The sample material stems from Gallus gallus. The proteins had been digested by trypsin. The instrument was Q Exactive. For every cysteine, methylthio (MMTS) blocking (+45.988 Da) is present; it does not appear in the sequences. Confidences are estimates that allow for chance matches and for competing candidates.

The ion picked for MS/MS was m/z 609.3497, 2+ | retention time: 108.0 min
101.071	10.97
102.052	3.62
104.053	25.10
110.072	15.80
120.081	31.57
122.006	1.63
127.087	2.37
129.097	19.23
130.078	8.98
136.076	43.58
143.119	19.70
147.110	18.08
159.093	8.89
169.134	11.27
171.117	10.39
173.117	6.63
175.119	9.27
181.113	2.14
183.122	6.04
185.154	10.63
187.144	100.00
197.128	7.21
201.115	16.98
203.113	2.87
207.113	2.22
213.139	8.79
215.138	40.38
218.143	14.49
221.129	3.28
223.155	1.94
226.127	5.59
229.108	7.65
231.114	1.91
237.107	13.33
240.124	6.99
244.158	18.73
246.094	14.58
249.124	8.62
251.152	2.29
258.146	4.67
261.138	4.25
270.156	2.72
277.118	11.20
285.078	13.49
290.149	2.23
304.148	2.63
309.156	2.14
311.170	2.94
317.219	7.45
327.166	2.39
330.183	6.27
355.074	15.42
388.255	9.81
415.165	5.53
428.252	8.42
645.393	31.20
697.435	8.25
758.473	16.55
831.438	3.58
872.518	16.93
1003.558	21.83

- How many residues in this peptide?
  12 residues in total.

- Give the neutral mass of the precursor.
  First m/z − 1.00728, then × 2: 1216.685 Da.

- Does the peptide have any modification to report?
  No modification to report.

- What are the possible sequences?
  1. TLMNLGSLAVAK [0.99]

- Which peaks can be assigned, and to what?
  147.11 is y_1+ +K; 317.22 is y_3+ +VA; 388.26 is y_4+ +A; 645.39 is y_7+ +GSL; 758.47 is y_8+ +L; 872.52 is y_9+ +N; 1003.56 is y_10+ +M; 215.14 is b_2+ +TL; 428.25 is y_9-NH3++; 197.13 is b_2-H2O+; 187.14 is a_2+; 258.15 is internal LGS; 104.05 is imm M

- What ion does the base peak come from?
  It is a_2+ at m/z 187.144: the first 2 residues (TL), charge 1+, minus CO.

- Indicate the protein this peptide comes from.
  Transgelin (TAGLN2, A0A8V1ALH2), residues 222 to 233.

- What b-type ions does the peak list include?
  b2.